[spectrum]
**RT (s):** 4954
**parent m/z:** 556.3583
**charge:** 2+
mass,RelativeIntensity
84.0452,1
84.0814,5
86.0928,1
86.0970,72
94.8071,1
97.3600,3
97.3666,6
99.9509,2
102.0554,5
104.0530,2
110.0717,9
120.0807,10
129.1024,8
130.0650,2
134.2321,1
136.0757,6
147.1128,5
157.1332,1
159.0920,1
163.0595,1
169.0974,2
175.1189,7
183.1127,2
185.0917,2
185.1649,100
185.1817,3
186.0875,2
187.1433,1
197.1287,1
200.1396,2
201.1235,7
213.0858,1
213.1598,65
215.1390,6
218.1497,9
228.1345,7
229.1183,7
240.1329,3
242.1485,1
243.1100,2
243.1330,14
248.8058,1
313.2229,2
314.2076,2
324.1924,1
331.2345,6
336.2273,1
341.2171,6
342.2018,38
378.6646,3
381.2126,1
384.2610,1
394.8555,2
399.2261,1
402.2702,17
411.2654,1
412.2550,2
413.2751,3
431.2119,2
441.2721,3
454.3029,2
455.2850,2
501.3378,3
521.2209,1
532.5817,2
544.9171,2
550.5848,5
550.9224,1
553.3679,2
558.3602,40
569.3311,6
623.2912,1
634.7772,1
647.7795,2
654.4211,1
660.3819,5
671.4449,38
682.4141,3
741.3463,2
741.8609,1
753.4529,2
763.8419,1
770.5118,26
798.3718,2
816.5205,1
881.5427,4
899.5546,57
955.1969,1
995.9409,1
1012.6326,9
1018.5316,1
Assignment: VLEVLGVALAK (very strong)
Elemental formula: C52H94N12O14
Calculated mass: 1110.7012 Da
Error: +0.7 ppm
Explained intensity: 81%
Bonds covered: 10 of 10
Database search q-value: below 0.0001
Taxon: Paracoccus denitrificans
Neutral mass: 1110.702 Da
Order not fixed by the main ion series: none
Explained peaks:
mz,ion
84.05,immonium E-H2O
84.08,immonium K-NH3
86.10,immonium L/I
102.06,immonium E
129.10,y1-H2O+
147.11,y1+
185.16,a2+
200.14,y2-H2O+
201.12,y2-NH3+
213.16,b2+
215.14,int. LE-CO
218.15,y2+
228.13,int. GVA
229.12,int. EV
243.13,int. LE
313.22,y3-H2O+
314.21,a3+
324.19,b3-H2O+
331.23,y3+
336.23,y7++
341.22,int. LGVA
342.20,b3+
384.26,y4-H2O+
399.23,int. EVLG
402.27,y4+
413.28,a4+
441.27,b4+
455.29,int. LEVL
501.34,y5+
558.36,y6+
654.42,y7-NH3+
671.44,y7+
770.51,y8+
881.54,y9-H2O+
899.55,y9+
1012.63,y10+

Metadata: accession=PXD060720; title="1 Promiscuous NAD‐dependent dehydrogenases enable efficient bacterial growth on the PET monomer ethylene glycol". In terms of species, the sample is from Paracoccus denitrificans SD1. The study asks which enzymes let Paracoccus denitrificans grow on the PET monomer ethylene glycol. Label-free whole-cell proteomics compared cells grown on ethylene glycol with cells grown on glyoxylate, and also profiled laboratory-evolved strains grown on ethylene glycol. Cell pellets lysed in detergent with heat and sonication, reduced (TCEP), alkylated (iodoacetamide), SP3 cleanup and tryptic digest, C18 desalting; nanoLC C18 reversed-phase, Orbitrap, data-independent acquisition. Experimental condition: material: cells. The protease here was trypsin. MS instrument: Orbitrap Exploris 480 | fragmentation: HCD.